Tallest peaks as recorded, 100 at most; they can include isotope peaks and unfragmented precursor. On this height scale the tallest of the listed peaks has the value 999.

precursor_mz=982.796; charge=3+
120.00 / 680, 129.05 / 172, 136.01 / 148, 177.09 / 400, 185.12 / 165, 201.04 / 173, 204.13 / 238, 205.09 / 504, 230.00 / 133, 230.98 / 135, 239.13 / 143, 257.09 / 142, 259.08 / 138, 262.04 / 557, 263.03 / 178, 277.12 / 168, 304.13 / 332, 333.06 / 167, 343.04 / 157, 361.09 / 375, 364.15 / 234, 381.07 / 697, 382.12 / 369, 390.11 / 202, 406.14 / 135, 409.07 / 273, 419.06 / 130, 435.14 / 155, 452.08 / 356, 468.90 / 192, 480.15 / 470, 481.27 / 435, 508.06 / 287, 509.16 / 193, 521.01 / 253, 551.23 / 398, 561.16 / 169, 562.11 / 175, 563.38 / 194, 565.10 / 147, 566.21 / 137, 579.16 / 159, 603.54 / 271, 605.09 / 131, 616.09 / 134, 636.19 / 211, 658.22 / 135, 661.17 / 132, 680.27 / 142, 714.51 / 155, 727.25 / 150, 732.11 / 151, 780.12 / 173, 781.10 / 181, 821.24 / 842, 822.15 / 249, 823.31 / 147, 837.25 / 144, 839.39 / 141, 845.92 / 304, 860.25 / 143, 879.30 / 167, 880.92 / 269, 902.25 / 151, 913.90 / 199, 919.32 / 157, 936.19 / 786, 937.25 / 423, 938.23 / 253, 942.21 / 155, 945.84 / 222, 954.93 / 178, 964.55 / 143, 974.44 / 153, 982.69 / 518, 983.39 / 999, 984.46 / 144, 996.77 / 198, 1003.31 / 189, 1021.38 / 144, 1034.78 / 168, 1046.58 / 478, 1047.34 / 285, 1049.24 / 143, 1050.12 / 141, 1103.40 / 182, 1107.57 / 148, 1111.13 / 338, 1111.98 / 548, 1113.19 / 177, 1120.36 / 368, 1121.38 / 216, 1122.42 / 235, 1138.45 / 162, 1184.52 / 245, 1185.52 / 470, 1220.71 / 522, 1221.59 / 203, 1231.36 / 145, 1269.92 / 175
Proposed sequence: GFGFVAFETTEAAEAAVQALN[Deamidated]GKDMGEGK 98%
Source protein: Polyadenylate-binding protein (pAbp, P21187)
Location: 224-252
Precursor neutral mass: 2945.366 Da
Assignments:
204.13	y2
333.06	y3
390.11	y4
521.01	y5
636.19	y6
821.24	y8
936.19	y9
1049.24	y10
1120.36	y11
880.92	y18^2
1046.58	y21^2
1111.13	y22^2
1184.52	y23^2
205.09	b2
262.04	b3
409.07	b4
508.06	b5
579.16	b6
913.90	b18^2
129.05	y1-H2O
1103.40	y11-NH3
837.25	b8-H2O
177.09	a2
1269.92	y25^2 or b25-H2O^2
120.00	imm(F)
822.15	y8+i
937.25	y9+i
1121.38	y11+i

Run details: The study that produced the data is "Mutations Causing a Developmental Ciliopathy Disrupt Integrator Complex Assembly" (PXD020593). The study covers Drosophila melanogaster and Homo sapiens. Recorded for this sample: strain: S2. The proteins underwent trypsin digestion. Acquisition was done on Orbitrap Fusion. Fragment tolerance: 0.5 m/z.